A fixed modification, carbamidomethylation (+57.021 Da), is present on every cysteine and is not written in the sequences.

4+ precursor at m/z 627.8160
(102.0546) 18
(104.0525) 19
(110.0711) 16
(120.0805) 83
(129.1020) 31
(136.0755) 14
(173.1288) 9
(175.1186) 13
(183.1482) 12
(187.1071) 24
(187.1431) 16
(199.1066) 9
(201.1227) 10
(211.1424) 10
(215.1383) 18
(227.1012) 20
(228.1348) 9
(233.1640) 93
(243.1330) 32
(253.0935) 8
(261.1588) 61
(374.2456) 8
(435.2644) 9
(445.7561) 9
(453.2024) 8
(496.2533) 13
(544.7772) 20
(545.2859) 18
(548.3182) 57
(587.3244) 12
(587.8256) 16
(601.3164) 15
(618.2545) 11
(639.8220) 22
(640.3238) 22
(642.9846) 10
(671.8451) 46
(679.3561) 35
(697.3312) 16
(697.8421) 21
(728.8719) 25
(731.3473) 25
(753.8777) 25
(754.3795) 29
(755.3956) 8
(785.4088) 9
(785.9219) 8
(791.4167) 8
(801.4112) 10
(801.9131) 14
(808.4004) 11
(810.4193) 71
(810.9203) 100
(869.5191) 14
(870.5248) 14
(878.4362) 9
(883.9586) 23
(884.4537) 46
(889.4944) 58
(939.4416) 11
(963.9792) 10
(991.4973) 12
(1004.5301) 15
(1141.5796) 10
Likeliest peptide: LEIPEPEMINPLADYWKQHGK
Match probability: 90%
Formula: C115H174N28O33S
Mass error: -6.8 ppm
Backbone bonds with an ion: 7 of 20
Residues the ladder does not order: L1-E2, I3-E5, P11-K21
Matched peaks: 102.0546 is Imm-E | 104.0525 is Imm-M | 110.0711 is Imm-H | 129.1020 is y1-H2O | 136.0755 is Imm-Y | 187.1071 is y2-NH3 | 215.1383 is a2 | 243.1330 is b2 | 435.2644 is b4-H2O | 642.9846 is y16^3 | 671.8451 is y11^2 | 679.3561 is b6 | 728.8719 is y12^2 | 785.4088 is y13^2 | 808.4004 is b7 | 939.4416 is b8 | 963.9792 is y16^2
Likely also present: LFLLDHHDPIMPYLR (3+), giving 175.1186 is y1 | 261.1588 is b2 | 548.3182 is y4 | 889.4944 is y7 | 991.4973 is b8 | 1141.5796 is y9

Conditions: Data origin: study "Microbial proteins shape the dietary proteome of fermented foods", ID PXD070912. The sample: material: tempeh; extract: SDS lysate, S-Trap tryptic peptides. The protease here was trypsin. Acquisition: HCD on Orbitrap Exploris 480.